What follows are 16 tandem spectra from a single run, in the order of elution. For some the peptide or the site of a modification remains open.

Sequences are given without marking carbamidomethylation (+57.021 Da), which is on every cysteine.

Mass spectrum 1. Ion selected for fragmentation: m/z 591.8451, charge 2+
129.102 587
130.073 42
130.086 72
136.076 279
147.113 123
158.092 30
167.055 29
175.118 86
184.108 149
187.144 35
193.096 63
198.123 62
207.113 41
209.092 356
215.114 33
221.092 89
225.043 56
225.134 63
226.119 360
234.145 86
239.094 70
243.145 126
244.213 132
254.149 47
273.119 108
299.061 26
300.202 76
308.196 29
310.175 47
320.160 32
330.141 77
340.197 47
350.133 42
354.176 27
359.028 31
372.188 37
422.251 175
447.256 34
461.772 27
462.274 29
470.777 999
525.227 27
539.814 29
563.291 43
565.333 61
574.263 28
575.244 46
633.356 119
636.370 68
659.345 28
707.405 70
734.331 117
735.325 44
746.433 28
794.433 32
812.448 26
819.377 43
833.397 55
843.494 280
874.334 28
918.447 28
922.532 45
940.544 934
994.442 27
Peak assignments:
y1: 147.113
y2: 234.145
y5: 447.256
y7: 633.356
y8: 746.433
y9: 843.494
y9 2+: 422.251
y10: 940.544
y10 2+: 470.777
b2: 243.145
b3: 340.197
y1-H2O: 129.102
y1-NH3: 130.086
y10-H2O: 922.532
y10-H2O 2+: 461.772
b2-H2O: 225.134
b2-NH3: 226.119
internal PPI: 308.196
internal PPISVA: 565.333
y10-H2O 2+ isotope: 462.274
Match: NKPPISVAAASK
Conf.: 99%
Runners-up: n/a

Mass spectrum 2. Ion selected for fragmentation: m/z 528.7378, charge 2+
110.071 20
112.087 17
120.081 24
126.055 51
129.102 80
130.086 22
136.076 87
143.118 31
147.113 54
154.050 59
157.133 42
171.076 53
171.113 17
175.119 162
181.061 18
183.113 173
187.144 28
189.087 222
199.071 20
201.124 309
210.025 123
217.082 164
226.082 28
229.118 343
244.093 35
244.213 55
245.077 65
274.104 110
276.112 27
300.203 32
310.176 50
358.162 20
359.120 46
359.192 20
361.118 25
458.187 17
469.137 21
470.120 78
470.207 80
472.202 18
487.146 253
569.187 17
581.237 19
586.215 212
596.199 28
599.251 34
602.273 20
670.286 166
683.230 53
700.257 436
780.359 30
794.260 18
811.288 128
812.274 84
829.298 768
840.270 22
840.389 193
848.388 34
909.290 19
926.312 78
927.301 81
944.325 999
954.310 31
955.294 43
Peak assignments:
y1: 147.113
y2: 310.176
y3: 470.207
y4: 599.251
y5: 670.286
y7: 840.389
b2: 217.082
b3: 274.104
y1-H2O: 129.102
y1-NH3: 130.086
y4-H2O: 581.237
b2-H2O: 199.071
a2: 189.087
immonium Y: 136.076
Match: SEGLAECYK
Conf.: 99%
Runners-up: n/a

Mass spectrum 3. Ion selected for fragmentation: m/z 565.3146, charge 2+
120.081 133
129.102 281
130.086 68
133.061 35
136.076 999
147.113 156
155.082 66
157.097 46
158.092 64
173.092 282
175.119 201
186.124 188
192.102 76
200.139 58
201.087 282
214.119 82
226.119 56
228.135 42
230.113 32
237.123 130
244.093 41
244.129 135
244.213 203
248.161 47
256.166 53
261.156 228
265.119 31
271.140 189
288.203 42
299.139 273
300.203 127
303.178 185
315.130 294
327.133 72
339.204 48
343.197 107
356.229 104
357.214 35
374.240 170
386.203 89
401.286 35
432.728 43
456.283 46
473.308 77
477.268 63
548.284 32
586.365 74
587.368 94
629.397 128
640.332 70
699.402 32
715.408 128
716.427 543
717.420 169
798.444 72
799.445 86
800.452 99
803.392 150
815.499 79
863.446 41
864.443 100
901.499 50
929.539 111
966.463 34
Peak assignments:
y1: 147.113
y2: 261.156
y3: 374.240
y4: 473.308
y6: 629.397
y7: 716.427
y8: 815.499
y9: 929.539
b2: 201.087
b3: 315.130
y1-H2O: 129.102
y1-NH3: 130.086
y2-NH3: 244.129
y3-H2O: 356.229
y3-NH3: 357.214
y4-NH3: 456.283
y7-NH3: 699.402
a2: 173.092
internal GVV: 256.166
internal VSGV: 343.197
Match: AENVSGVVINK
Conf.: 99%
Runners-up: n/a

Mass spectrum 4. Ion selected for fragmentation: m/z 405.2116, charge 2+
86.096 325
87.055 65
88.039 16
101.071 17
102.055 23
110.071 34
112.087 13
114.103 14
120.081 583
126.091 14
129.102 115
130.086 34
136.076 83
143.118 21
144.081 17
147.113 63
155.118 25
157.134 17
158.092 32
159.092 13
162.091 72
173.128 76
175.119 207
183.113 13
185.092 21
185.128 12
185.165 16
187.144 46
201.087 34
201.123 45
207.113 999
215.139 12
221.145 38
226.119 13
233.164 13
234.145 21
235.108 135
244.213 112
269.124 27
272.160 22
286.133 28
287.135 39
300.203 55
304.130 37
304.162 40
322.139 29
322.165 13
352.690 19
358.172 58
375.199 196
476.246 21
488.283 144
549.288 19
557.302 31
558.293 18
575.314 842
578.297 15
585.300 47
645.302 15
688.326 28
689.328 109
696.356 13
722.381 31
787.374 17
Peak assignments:
y1: 175.119
y2: 304.162
y3: 375.199
y4: 488.283
y5: 575.314
y6: 722.381
b2: 235.108
b3: 322.139
y1-NH3: 158.092
y2-NH3: 287.135
y3-NH3: 358.172
y5-H2O: 557.302
y5-NH3: 558.293
y6-H2O 2+: 352.690
b3-H2O: 304.130
a2: 207.113
internal LA-CO: 157.134
internal SL-CO: 173.128
internal SL-H2O: 183.113
internal LA: 185.128
internal AE: 201.087
internal SL: 201.123
internal SLA: 272.160
immonium L/I: 86.096
immonium E: 102.055
immonium R-NH3: 112.087
immonium F: 120.081
Match: SFSLAER
Conf.: 99%
Runners-up: n/a

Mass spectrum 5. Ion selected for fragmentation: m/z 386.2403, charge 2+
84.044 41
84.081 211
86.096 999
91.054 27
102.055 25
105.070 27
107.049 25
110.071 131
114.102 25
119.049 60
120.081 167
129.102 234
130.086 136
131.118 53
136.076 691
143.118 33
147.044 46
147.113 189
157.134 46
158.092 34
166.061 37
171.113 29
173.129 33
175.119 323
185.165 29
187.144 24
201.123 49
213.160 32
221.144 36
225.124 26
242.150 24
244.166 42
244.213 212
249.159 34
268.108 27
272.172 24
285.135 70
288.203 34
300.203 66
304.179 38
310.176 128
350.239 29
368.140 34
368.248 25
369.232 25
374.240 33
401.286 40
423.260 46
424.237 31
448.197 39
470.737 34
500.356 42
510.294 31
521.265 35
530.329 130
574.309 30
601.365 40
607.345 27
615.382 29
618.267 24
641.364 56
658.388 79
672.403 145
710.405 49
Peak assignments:
y1: 175.119
y2: 288.203
y3: 401.286
y4: 500.356
y5: 615.382
y6: 672.403
y1-NH3: 158.092
a2: 129.102
immonium L/I: 86.096
Match: VGDVLIR
Conf.: 75%
Runners-up: VGVDILR (prob. 25%)
The evidence is split between these peptides.

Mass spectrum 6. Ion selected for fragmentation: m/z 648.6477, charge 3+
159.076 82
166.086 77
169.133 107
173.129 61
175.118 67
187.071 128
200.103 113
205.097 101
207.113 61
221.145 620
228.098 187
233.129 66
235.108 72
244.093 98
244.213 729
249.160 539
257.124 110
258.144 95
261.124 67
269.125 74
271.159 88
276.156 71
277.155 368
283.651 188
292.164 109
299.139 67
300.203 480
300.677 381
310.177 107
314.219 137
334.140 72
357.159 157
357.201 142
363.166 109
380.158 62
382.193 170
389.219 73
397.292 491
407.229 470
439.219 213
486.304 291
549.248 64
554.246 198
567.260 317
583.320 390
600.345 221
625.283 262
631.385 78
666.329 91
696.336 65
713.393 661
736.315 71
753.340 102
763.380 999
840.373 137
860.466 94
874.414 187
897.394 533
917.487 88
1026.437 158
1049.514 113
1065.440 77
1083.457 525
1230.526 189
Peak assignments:
y2: 310.177
y3: 407.229
y4: 567.260
y5: 666.329
y6: 763.380
y6 2+: 382.193
y9: 1049.514
b2: 277.155
b6: 696.336
y2-H2O: 292.164
y3-H2O: 389.219
y4-H2O: 549.248
y7-NH3: 874.414
a2: 249.160
internal AQG: 257.124
internal PVC: 357.159
internal YAQ: 363.166
Match: IYYAQGAQGTQPVCPYK
Conf.: 99%
Runners-up: n/a

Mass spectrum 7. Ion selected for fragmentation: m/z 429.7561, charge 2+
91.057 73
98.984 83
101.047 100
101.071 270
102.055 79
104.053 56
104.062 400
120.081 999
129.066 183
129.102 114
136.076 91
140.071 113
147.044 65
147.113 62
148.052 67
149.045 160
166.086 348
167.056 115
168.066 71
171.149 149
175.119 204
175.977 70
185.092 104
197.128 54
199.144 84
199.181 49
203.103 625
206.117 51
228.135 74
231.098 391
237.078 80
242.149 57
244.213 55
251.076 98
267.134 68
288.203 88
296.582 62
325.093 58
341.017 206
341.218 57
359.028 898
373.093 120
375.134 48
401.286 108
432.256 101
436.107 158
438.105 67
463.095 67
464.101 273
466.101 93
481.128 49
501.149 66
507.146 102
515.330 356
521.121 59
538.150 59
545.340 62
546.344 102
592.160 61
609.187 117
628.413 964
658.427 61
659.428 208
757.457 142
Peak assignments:
y1: 175.119
y2: 288.203
y3: 401.286
y4: 515.330
y5: 628.413
y6: 757.457
b2: 231.098
a2: 203.103
internal LNL: 341.218
immonium E: 102.055
Match: TELNLLR
Conf.: 99%
Runners-up: n/a

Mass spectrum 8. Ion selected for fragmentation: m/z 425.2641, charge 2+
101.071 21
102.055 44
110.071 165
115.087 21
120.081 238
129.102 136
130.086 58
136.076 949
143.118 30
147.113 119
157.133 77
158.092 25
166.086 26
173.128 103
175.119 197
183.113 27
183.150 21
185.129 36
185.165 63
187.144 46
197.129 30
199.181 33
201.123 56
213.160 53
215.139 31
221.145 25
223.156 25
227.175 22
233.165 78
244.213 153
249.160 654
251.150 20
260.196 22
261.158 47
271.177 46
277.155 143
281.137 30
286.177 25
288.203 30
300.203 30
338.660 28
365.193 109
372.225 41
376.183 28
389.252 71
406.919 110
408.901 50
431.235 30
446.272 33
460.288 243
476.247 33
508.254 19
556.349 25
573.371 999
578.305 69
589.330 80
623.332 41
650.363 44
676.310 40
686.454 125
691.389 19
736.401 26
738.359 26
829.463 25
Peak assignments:
y1: 175.119
y2: 288.203
y3: 389.252
y4: 460.288
y5: 573.371
y6: 686.454
b2: 277.155
y1-NH3: 158.092
y2-NH3: 271.177
y5-NH3: 556.349
b3-H2O: 372.225
a2: 249.160
internal LA-CO: 157.133
internal LA: 185.129
internal TL-CO: 187.144
internal TL-H2O: 197.129
internal IL-CO: 199.181
internal TL: 215.139
internal IL: 227.175
internal LAT: 286.177
immonium Y: 136.076
Match: YILATLR
Conf.: 99%
Runners-up: n/a

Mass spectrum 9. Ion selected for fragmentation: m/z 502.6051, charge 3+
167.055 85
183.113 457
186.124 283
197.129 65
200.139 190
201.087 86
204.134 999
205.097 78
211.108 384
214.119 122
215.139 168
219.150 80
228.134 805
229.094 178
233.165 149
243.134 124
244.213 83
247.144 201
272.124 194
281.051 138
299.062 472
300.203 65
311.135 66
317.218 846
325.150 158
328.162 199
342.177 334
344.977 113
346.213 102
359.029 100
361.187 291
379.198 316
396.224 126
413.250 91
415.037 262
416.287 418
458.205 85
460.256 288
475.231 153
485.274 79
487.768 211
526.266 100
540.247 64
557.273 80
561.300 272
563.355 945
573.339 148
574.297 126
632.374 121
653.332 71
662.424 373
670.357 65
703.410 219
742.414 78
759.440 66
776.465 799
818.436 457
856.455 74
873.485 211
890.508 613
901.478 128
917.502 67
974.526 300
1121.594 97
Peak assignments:
y5: 632.374
y6: 703.410
y7: 818.436
y8: 917.502
y9: 974.526
y9 2+: 487.768
y10: 1121.594
y10 2+: 561.300
b3: 272.124
y3-NH3 2+: 200.139
b7-H2O: 670.357
Match: AAELFGVDAESLRK
Conf.: 90%
Runners-up: n/a
Another precursor seems to contribute: LNNVFVIGK, 2+, precursor 502.30. Ions: y2 204.134, b2 228.134, y3 317.218, b3 342.177, y4 416.287, y5 563.355, y6 662.424, y7 776.465, y8 890.508

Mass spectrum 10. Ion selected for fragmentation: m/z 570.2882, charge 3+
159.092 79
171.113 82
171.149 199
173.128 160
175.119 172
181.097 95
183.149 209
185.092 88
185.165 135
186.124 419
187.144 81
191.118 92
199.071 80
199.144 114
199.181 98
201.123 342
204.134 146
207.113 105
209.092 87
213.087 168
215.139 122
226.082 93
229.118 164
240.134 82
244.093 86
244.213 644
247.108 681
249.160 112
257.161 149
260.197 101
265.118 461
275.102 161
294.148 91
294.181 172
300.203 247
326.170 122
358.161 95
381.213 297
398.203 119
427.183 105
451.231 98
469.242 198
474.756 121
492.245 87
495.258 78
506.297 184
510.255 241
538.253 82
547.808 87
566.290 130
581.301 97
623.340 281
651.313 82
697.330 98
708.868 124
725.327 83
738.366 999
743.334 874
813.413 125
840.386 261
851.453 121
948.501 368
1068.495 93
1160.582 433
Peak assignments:
y2: 294.181
y3: 381.213
y4: 510.255
y5: 623.340
y6: 738.366
y7: 851.453
y8: 948.501
y8 2+: 474.756
y10: 1160.582
y13 2+: 708.868
y4-H2O: 492.245
b2-H2O: 275.102
b7-H2O: 743.334
b8-H2O: 840.386
b10-H2O: 1068.495
a2: 265.118
internal PD-CO: 185.092
internal GK: 186.124
internal ID-CO: 201.123
internal PD: 213.087
internal ID: 229.118
internal AGK: 257.161
internal DPI: 326.170
internal DIE: 358.161
internal GKPD: 398.203
internal PDPID: 538.253
Match: EYAGKPDPIDIESFK
Conf.: 99%
Runners-up: n/a

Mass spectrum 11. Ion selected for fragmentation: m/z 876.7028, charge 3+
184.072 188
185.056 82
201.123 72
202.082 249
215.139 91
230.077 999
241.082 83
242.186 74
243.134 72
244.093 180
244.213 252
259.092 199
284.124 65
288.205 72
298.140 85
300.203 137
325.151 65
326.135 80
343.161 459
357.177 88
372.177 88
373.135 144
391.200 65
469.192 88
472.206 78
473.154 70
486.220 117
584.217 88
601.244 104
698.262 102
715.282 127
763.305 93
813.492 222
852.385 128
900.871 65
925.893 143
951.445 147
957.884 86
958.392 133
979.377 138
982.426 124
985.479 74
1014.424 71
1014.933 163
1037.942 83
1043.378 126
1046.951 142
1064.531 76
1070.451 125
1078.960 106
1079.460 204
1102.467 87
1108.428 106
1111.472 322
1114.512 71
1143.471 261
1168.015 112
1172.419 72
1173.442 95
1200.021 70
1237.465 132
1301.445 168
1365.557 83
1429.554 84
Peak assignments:
y3: 469.192
y4: 584.217
y5: 698.262
y8: 1043.378
y9: 1172.419
y10: 1301.445
y11: 1429.554
y11 2+: 715.282
y14 2+: 900.871
y15 2+: 957.884
y16 2+: 1014.424
y17 2+: 1078.960
y18 2+: 1143.471
y19 2+: 1200.021
b2: 230.077
b3: 343.161
b4: 472.206
b5: 601.244
y8-CH4SO: 979.377
y9-CH4SO: 1108.428
y10-CH4SO: 1237.465
y11-CH4SO: 1365.557
y12-NH3 2+: 763.305
y15-CH4SO 2+: 925.893
y16-CH4SO 2+: 982.426
y17-CH4SO 2+: 1046.951
y17-NH3 2+: 1070.451
y18-CH4SO 2+: 1111.472
y19-CH4SO 2+: 1168.015
b3-H2O: 325.151
b3-NH3: 326.135
a2: 202.082
internal IE-CO: 215.139
internal EE-H2O: 241.082
internal LK: 242.186
internal IE: 243.134
internal NE: 244.093
internal EE: 259.092
internal EIN: 357.177
internal IEE: 372.177
internal NEE: 373.135
internal EEIN: 486.220
y15 2+ isotope: 958.392
y16 2+ isotope: 1014.933
y17 2+ isotope: 1079.460
Match: NDIEEINEELKEESEENDM[Oxidation]M[Oxidation]R
Conf.: 99%
Runners-up: n/a

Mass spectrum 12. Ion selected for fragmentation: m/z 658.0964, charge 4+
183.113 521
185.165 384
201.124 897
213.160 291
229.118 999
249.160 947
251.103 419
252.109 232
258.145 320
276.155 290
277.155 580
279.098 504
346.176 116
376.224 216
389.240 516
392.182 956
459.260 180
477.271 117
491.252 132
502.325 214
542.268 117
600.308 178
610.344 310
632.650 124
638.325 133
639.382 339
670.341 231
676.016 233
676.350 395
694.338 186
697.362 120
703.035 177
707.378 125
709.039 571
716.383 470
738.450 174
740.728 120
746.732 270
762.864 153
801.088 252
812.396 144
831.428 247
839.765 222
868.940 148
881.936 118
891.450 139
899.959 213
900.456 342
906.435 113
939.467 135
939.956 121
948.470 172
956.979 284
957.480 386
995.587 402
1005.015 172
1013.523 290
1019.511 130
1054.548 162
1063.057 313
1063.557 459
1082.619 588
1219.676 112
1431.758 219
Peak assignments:
y2: 276.155
y3: 389.240
y4: 502.325
y5: 639.382
y6: 738.450
y9: 995.587
y10: 1082.619
y11: 1219.676
y11 2+: 610.344
y13: 1431.758
y13 2+: 716.383
y15 2+: 831.428
y16 2+: 899.959
y16 3+: 600.308
y17 2+: 956.979
y17 3+: 638.325
y18 2+: 1013.523
y18 3+: 676.016
y19 2+: 1063.057
y19 3+: 709.039
y20 3+: 746.732
y21 3+: 801.088
b2: 229.118
b3: 392.182
y2-H2O: 258.145
y13-H2O 2+: 707.378
y16-NH3 2+: 891.450
y17-NH3 2+: 948.470
y18-NH3 2+: 1005.015
y19-NH3 2+: 1054.548
a2: 201.124
internal IV-CO: 185.165
internal IV: 213.160
internal YI-CO: 249.160
internal DY-CO: 251.103
internal NH: 252.109
internal YI: 277.155
internal DY: 279.098
internal YIV: 376.224
internal DYIV: 491.252
y18 3+ isotope: 676.350
y16 2+ isotope: 900.456
y17 2+ isotope: 957.480
y19 2+ isotope: 1063.557
Match: LDYIVLNHTEPDHSGSLVHILEK
Conf.: 99%
Runners-up: n/a

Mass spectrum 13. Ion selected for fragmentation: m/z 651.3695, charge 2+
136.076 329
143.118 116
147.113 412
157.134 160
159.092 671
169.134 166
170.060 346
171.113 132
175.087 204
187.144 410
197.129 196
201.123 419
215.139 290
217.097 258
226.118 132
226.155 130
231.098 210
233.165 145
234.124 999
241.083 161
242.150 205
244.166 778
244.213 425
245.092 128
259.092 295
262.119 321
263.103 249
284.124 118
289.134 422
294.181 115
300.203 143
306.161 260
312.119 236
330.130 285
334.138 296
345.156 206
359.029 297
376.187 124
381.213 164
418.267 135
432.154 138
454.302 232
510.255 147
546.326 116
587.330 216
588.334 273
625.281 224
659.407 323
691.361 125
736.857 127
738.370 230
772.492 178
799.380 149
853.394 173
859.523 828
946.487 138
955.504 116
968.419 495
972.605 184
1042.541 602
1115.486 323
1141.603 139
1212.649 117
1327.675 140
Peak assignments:
y1: 147.113
y4: 418.267
y5: 546.326
y6: 659.407
y7: 772.492
y8: 859.523
y9: 972.605
b2: 259.092
b3: 330.130
b10: 1042.541
b2-H2O: 241.083
b3-H2O: 312.119
a2: 231.098
Match: EEAISIIQSAIK
Conf.: 99%
Runners-up: n/a
Another precursor seems to contribute: WFDDIDESFK, 2+, precursor 651.29. Ions: y2 294.181, y3 381.213, y4 510.255, y5 625.281, y6 738.370, y7 853.394, y8 968.419, y9 1115.486

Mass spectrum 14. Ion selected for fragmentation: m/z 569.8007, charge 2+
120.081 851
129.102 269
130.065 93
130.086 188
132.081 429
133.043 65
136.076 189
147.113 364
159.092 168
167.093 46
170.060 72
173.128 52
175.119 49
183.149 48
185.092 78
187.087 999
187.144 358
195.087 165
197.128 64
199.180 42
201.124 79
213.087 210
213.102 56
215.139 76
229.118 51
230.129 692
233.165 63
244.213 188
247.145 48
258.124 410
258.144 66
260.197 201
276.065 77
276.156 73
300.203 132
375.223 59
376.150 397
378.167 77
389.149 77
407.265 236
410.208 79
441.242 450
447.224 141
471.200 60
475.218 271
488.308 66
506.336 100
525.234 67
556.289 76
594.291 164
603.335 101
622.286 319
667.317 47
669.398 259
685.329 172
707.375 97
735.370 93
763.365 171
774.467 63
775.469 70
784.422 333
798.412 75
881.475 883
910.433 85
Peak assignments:
y1: 147.113
y2: 260.197
y3: 407.265
y4: 506.336
y5: 669.398
y6: 784.422
y7: 881.475
y7 2+: 441.242
b2: 258.124
y1-H2O: 129.102
y1-NH3: 130.086
a2: 230.129
internal PD-CO: 185.092
internal PD: 213.087
internal VF: 247.145
internal PDY: 376.150
internal DYV: 378.167
internal YVF: 410.208
internal PDYV: 475.218
internal DYVF: 525.234
internal PDYVF: 622.286
internal PDYVFL: 735.370
immonium F: 120.081
immonium Y: 136.076
immonium W: 159.092
Match: AWPDYVFLK
Conf.: 99%
Runners-up: n/a

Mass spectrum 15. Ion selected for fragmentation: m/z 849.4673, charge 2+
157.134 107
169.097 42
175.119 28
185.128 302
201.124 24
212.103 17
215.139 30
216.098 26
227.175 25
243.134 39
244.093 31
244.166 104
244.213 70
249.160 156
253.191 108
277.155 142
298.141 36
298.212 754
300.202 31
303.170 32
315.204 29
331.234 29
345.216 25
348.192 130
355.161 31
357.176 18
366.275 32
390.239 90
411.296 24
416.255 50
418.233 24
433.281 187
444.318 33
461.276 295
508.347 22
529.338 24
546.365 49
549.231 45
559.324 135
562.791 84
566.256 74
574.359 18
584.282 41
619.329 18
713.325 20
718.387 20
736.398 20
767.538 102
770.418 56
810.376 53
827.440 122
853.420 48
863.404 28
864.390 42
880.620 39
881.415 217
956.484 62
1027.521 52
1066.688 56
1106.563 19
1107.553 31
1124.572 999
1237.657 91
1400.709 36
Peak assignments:
y2: 244.166
y3: 315.204
y5: 559.324
y7: 770.418
y8: 827.440
y9: 956.484
y10: 1027.521
y11: 1124.572
y11 2+: 562.791
y12: 1237.657
y12 2+: 619.329
y13: 1400.709
b2: 185.128
b3: 298.212
b4: 461.276
b5: 574.359
y11-H2O: 1106.563
y11-NH3: 1107.553
a2: 157.134
a4: 433.281
a5: 546.365
internal PA: 169.097
internal PN: 212.103
internal LL: 227.175
internal LY-CO: 249.160
internal LY: 277.155
internal PAE: 298.141
internal PAEG: 355.161
internal LLY: 390.239
internal PAEGPN: 566.256
Match: ALLYIPAEGPNPFAPK
Conf.: 99%
Runners-up: n/a

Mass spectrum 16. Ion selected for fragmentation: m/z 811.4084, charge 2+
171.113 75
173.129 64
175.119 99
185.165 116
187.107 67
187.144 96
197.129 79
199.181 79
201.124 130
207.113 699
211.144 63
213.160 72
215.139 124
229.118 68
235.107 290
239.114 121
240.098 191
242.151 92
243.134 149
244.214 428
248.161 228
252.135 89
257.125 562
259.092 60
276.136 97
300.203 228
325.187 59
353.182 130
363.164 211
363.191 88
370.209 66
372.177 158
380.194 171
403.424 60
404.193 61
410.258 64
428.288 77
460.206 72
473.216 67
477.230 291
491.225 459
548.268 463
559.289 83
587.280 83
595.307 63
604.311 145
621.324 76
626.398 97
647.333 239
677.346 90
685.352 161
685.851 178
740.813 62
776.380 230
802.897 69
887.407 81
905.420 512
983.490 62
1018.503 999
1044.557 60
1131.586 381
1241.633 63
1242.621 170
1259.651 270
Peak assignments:
y2: 248.161
y3: 363.191
y4: 477.230
y5: 548.268
y6: 647.333
y7: 776.380
y8: 905.420
y9: 1018.503
y10: 1131.586
b2: 235.107
b3: 363.164
b4: 491.225
b5: 604.311
y4-NH3: 460.206
y8-H2O: 887.407
y11-H2O 2+: 621.324
y12-H2O 2+: 685.352
y12-NH3 2+: 685.851
b4-H2O: 473.216
b5-NH3: 587.280
a2: 207.113
precursor-NH3 2+: 802.897
internal VA: 171.113
internal EV-CO: 201.124
internal IE-CO: 215.139
internal EV: 229.118
internal QI: 242.151
internal IE: 243.134
internal QQ: 257.125
internal EE: 259.092
internal FQ: 276.136
internal QQI: 370.209
internal IEE: 372.177
internal FQQ: 404.193
Match: SFQQIIEEVANDTK
Conf.: 99%
Runners-up: n/a

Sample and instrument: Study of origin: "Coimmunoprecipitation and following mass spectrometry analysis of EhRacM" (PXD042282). Species of origin: Entamoeba histolytica HM-1:IMSS. Sample conditions: strain: HM-1:IMSS; material: trophozoites; genotype: HA-EhRacM overexpression; treatment: DSP crosslinking; medium: BIS medium; extract: anti-HA co-immunoprecipitation eluate. The enzyme used for digestion was trypsin. Recorded on Orbitrap Fusion Lumos.